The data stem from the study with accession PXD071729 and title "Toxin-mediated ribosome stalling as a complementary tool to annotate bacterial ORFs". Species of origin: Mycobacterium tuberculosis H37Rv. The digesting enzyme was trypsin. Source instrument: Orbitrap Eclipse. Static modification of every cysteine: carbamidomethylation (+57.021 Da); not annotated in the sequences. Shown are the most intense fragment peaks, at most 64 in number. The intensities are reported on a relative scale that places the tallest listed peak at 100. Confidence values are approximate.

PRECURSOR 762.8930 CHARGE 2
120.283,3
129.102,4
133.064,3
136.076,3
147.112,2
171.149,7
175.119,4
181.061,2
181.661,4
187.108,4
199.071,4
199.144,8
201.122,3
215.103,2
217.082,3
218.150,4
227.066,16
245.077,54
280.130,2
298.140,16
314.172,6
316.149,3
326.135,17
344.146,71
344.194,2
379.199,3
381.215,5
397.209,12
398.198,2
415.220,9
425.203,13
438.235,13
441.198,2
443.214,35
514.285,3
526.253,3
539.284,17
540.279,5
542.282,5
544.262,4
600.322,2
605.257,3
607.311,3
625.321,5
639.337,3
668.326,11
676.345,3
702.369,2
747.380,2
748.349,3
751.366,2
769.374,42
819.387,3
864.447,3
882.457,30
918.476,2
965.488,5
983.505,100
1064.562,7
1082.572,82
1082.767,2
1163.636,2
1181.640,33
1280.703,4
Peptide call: EDVVVTITETGYAK (confidence 99%)
Modifications: none
Formula: C67H109N15O25
Calculated monoisotopic mass: 1523.7719 Da
Backbone bonds with an ion: 12 of 13
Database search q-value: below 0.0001
Source protein: DNA gyrase subunit A (gyrA, P9WG47)
Protein positions: 514-527
Species: Mycobacterium tuberculosis
Fragment ions: {"129.102": "y1-H2O", "136.076": "immonium Y", "147.112": "y1", "171.149": "internal VV-CO", "187.108": "internal DV-CO", "199.144": "internal VV", "201.122": "y2-NH3", "215.103": "internal DV", "217.082": "a2", "218.150": "y2", "227.066": "b2-H2O", "245.077": "b2", "314.172": "internal DVV", "316.149": "a3", "326.135": "b3-H2O", "344.146": "b3", "381.215": "y3", "415.220": "a4", "425.203": "b4-H2O", "438.235": "y4", "443.214": "b4", "514.285": "a5", "539.284": "y5", "542.282": "b5", "625.321": "b6-H2O", "668.326": "y6", "751.366": "y7-H2O", "769.374": "y7", "864.447": "y8-H2O", "882.457": "y8", "965.488": "y9-H2O", "983.505": "y9", "1064.562": "y10-H2O", "1082.572": "y10", "1163.636": "y11-H2O", "1181.640": "y11", "1280.703": "y12"}